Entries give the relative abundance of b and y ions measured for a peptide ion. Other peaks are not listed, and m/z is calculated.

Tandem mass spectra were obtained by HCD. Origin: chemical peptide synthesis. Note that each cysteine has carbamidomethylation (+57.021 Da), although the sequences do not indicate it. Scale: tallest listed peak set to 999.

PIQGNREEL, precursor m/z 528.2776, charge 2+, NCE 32
132.10	30 y1+
211.14	200 b2+
339.20	70 b3+
423.21	20 y7++
462.73	50 b8++
546.29	10 y4+
660.33	30 y5+
717.35	410 y6+
845.41	999 y7+
924.45	20 b8+
958.50	310 y8+

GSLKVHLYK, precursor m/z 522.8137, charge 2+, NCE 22
145.06	50 b2+
147.11	739 y1+
258.14	100 b3+
310.18	949 y2+
311.69	60 b6++
368.23	200 b7++
386.24	120 b4+
394.24	280 y6++
423.26	370 y3+
449.76	559 b8++
450.79	559 y7++
485.31	320 b5+
494.30	220 y8++
560.32	470 y4+
622.37	390 b6+
659.39	789 y5+
735.45	859 b7+
787.48	559 y6+
898.51	999 b8+

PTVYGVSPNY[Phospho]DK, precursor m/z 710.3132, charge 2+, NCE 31
147.11	60 y1+
199.11	549 b2+
262.14	50 y2+
298.18	400 b3+
461.24	90 b4+
505.17	130 y3+
518.26	60 b5+
561.73	50 y9++
617.33	70 b6+
619.21	110 y4+
704.36	40 b7+
716.27	999 y5+
803.30	959 y6+
902.37	200 y7+
959.39	879 y8+
1122.45	899 y9+
1221.52	340 y10+
1322.57	160 y11+

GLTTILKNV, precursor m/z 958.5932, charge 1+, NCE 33
171.11	285 b2+
232.13	314 y2+
272.16	371 b3+
360.22	999 y3+
373.21	771 b4+
473.31	400 y4+
486.29	628 b5+
586.39	57 y5+
599.38	171 b6+
687.44	57 y6+
841.51	342 b8+

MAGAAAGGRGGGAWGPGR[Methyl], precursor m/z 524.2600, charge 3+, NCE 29
203.08	110 b2+
260.11	90 b3+
331.14	30 b4+
400.23	20 y4+
402.18	10 b5+
521.27	20 y11++
549.78	190 y12++
585.30	320 y13++
586.31	30 y5+
620.82	450 y14++
656.34	100 y15++
684.85	999 y16++
720.37	500 y17++
828.41	20 y9+

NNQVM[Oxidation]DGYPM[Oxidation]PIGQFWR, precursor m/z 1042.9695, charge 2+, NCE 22
175.12	130 y1+
357.15	174 b3+
361.20	87 y2+
456.22	174 b4+
508.27	130 y3+
603.26	87 b5+
693.35	348 y5+
718.28	130 b6+
775.30	43 b7+
903.48	391 y7+
928.93	87 y15++
938.37	434 b8+
1147.57	999 y9+
1182.46	130 b10+
1310.64	87 y10+
1367.66	130 y11+
1392.59	130 b12+
1482.68	87 y12+
1629.72	174 y13+
1728.79	43 y14+

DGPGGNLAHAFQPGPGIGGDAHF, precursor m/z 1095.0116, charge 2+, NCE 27
303.15	240 y2+
374.18	210 y3+
384.15	10 b5+
489.21	30 y4+
498.19	30 b6+
546.23	70 y5+
583.27	20 b12++
603.25	310 y6+
611.28	60 b7+
682.32	110 b8+
716.34	40 y7+
773.36	30 y8+
789.88	10 y16++
819.37	220 b9+
846.42	20 y17++
870.41	180 y9+
890.41	210 b10+
903.44	40 y18++
908.42	10 b20++
927.43	90 y10+
931.95	40 y19++
943.94	20 b21++
960.46	20 y20++
1008.99	170 y21++
1012.47	330 b22++
1024.48	969 y11+
1037.48	999 b11+
1152.54	40 y12+
1165.54	559 b12+
1262.59	10 b13+
1299.61	80 y13+
1319.61	40 b14+
1370.65	60 y14+
1507.71	20 y15+

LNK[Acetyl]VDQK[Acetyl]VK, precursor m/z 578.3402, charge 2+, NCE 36
147.11	200 y1+
228.13	220 b2+
246.18	130 y2+
398.24	609 b3+
416.29	300 y3+
464.78	80 y7++
497.31	30 b4+
544.35	340 y4+
612.34	80 b5+
659.37	999 y5+
758.44	849 y6+
928.55	390 y7+
1042.59	160 y8+

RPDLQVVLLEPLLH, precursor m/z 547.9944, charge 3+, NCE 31
156.08	250 y1+
240.15	40 y4++
254.16	20 b2+
269.16	220 y2+
305.67	210 b5++
355.20	260 b6++
369.19	70 b3+
382.24	30 y3+
404.74	220 b7++
461.28	110 b8++
479.30	809 y4+
482.27	110 b4+
517.82	30 b9++
608.34	200 y5+
610.33	639 b5+
694.91	130 y12++
709.40	999 b6+
721.42	380 y6+
808.47	649 b7+
834.51	380 y7+
921.55	300 b8+
933.58	90 y8+
1034.64	30 b9+

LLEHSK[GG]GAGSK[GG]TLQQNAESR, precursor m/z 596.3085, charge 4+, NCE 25
175.12	50 y1+
227.18	360 b2+
262.15	380 y2+
288.64	40 y5++
352.67	80 y6++
391.19	490 y3+
411.73	160 b6++
416.70	90 y7++
440.24	60 b7++
462.23	609 y4+
473.24	30 y8++
475.76	310 b8++
493.28	80 b4+
504.27	80 b9++
517.61	150 b13+++
547.78	80 b10++
560.30	190 b14+++
576.27	999 y5+
580.31	60 b5+
601.64	30 y15+++
602.99	160 b15+++
630.65	50 y16+++
641.00	100 b16+++
644.83	160 y10++
664.68	80 b17+++
668.85	120 b11++
676.34	150 y17+++
688.35	130 y11++
704.33	819 y6+
716.86	340 y12++
719.35	939 y18+++
752.38	140 y13++
757.05	749 y19+++
775.92	260 b13++
780.89	350 y14++
822.45	90 b6+
832.39	360 y7+
839.95	390 b14++
879.47	40 b7+
903.98	60 b15++
945.47	270 y8+
950.51	50 b8+
1046.52	110 y9+

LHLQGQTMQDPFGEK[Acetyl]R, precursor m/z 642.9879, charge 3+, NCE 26
175.12	40 y1+
251.15	70 b2+
339.68	20 y5++
345.22	60 y2+
364.23	50 b3+
388.21	689 y6++
389.71	110 b7++
445.72	120 y7++
474.27	30 y3+
492.29	80 b4+
509.75	20 y8++
519.26	40 b9++
531.29	290 y4+
549.31	50 b5+
575.27	10 y9++
576.78	90 b10++
625.30	20 b11++
677.37	180 b6+
678.36	190 y5+
775.41	999 y6+
778.42	320 b7+
890.44	370 y7+
909.46	200 b8+
1018.50	230 y8+
1037.52	100 b9+
1152.55	260 b10+

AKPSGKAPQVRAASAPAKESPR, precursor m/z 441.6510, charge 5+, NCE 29
175.12	228 y1+
200.14	210 b2+
272.17	175 y2+
289.17	35 b9+++
297.19	53 b3+
308.67	105 y5++
344.19	53 y6++
359.20	228 y3+
369.22	210 b8++
392.72	350 y7++
428.24	70 y8++
441.25	999 b5+
474.27	35 b15+++
488.25	631 y4+
489.94	70 y14+++
507.27	70 y10++
522.29	438 y15+++
530.30	35 b17+++
545.97	298 y16+++
588.67	70 y17+++
607.67	193 y18+++
616.34	193 y5+
636.69	315 y19+++
670.38	53 y13++
687.38	158 y6+
710.90	53 b15++
782.93	175 y15++
784.43	140 y7+
818.45	105 y16++
855.47	18 y8+

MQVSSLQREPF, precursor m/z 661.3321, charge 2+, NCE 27
166.09	330 y1+
260.11	939 b2+
263.14	410 y2+
359.17	200 b3+
530.27	60 b9++
548.28	170 y4+
676.34	190 y5+
789.43	110 y6+
876.46	320 y7+
963.49	999 y8+
1059.53	360 b9+
1062.56	899 y9+
1190.62	50 y10+